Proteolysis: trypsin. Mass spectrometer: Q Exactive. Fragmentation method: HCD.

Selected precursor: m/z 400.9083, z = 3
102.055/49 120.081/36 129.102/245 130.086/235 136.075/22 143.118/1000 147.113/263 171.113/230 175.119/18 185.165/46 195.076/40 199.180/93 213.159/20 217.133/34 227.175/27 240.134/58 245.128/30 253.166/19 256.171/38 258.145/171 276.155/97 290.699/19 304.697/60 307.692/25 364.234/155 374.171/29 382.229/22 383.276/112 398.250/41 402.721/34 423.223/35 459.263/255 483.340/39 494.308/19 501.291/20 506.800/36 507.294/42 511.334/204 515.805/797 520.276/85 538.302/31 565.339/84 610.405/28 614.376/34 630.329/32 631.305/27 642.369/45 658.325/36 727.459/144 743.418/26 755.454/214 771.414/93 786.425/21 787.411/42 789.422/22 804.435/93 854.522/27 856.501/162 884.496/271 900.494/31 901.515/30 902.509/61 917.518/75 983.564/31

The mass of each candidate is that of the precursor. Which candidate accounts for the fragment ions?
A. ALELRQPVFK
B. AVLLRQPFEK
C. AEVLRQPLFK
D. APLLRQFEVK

(B)
Matching b and y ions: 2 for A, 11 for B, 2 for C and 2 for D.

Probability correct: 99%
Interpreted peaks: 102.055: immonium E, 120.081: immonium F, 129.102: y1-H2O, 130.086: y1-NH3, 143.118: a2, 147.113: y1, 171.113: b2, 185.165: internal-VL-CO, 199.180: internal-LL-CO, 213.159: internal-VL, 217.133: internal-PF-CO, 227.175: internal-LL, 245.128: internal-PF, 258.145: y2-H2O, 276.155: y2, 374.171: internal-PFE, 383.276: internal-LLR, 398.250: internal-LRQ, 402.721: y6^2, 423.223: y3, 459.263: y7^2, 506.800: y8-H2O^2, 507.294: y8-NH3^2, 511.334: internal-LLRQ, 515.805: y8^2, 520.276: y4, 565.339: y9^2, 630.329: y5-H2O, 631.305: y5-NH3, 786.425: y6-H2O, 787.411: y6-NH3, 804.435: y6, 900.494: y7-NH3, 917.518: y7